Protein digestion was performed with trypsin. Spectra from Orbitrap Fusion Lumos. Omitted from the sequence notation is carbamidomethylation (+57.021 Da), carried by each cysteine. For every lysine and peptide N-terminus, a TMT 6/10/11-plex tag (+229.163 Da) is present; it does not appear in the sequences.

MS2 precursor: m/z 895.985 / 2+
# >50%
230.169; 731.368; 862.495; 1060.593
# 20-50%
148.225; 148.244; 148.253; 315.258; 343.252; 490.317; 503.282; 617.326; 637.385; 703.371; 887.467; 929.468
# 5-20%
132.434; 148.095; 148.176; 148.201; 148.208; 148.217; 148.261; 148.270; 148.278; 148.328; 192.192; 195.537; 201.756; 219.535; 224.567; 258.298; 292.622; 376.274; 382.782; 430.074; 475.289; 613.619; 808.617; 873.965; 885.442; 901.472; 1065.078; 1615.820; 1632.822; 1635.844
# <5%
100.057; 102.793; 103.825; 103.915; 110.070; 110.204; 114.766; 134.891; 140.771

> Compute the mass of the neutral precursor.
Applying (m/z − 1.00728) × 2 yields 1789.955 Da.

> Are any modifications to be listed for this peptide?
No modification to report.

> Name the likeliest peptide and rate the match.
LCNNPTPQFGGK
Posterior probability: 99%

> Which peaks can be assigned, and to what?
cleaved tag: 230.169
a1: 315.258
b1: 343.252
y1: 376.274
a2: 475.289
y3: 490.317
b2: 503.282
b3: 617.326
y4: 637.385
a4: 703.371
b4: 731.368
y6: 862.495
parent-17(2+): 887.467
a6: 901.472
b6: 929.468
y8: 1060.593

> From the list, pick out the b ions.
b1, b2, b3, b4 and b6.

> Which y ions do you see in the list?
y1, y3, y4, y6 and y8.

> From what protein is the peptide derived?
Thrombospondin 1 (THBS1, A0ABI7YQD1), residues 518 to 529.

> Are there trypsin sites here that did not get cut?
It has none.